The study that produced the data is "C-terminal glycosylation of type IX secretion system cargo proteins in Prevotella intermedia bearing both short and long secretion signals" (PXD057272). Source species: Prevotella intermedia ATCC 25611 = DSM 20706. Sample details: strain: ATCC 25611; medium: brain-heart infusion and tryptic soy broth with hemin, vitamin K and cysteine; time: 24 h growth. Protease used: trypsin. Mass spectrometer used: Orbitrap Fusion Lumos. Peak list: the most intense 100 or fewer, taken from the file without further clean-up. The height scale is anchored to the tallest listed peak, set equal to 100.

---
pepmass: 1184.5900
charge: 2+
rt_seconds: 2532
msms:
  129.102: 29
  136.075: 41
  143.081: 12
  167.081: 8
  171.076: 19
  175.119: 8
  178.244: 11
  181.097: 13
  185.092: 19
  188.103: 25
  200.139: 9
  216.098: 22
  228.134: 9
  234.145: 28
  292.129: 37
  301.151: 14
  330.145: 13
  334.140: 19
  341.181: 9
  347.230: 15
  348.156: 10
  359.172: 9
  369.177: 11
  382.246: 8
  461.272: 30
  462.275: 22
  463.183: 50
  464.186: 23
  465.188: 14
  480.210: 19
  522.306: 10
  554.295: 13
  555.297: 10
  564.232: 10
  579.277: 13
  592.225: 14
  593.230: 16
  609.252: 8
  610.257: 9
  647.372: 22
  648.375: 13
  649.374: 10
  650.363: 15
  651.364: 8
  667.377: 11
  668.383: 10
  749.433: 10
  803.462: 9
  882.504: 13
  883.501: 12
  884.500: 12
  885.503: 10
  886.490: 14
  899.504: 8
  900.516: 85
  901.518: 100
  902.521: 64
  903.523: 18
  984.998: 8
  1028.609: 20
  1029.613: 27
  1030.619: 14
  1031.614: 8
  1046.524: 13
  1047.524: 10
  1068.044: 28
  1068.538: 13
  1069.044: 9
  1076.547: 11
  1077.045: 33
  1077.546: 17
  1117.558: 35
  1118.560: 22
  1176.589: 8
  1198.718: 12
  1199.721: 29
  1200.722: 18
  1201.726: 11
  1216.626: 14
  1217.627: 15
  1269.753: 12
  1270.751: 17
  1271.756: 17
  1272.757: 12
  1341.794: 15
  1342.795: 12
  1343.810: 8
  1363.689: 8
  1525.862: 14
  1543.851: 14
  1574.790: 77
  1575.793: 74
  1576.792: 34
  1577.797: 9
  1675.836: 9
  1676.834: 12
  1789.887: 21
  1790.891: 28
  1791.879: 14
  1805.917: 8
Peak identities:
1574.790 → y13
1575.793 → y13 isotope
463.183 → b4-NH3
136.075 → immonium Y
1117.558 → y9
1576.792 → y13 2nd isotope
1790.891 → y15 isotope
464.186 → b4-NH3 isotope
1118.560 → y9 isotope
1789.887 → y15
480.210 → b4
334.140 → b3-H2O
171.076 → b2-H2O
650.363 → y5
1217.627 → y10 isotope
886.490 → y7
1216.626 → y10
465.188 → b4-NH3 2nd isotope
1046.524 → y8
579.277 → b5
1676.834 → y14 isotope
522.306 → y4
1047.524 → y8 isotope
749.433 → y6
1577.797 → y13 3rd isotope
359.172 → int PNF
1675.836 → y14
175.119 → y1
1363.689 → y11
651.364 → y5 isotope
Assignment: STYQVNTPNFVAC(+57.02)HVQAYLR
Conf.: 0.90
PTMs: carbamidomethylation on C13; Calculated monoisotopic mass: 2367.1430 Da; Precursor mass error: +9.5 ppm; Explained intensity: 34%; Backbone bonds with an ion: 13 of 19; Measured neutral mass: 2367.165 Da; Order taken from the database: S1-Q4, P8-N9, A17-L19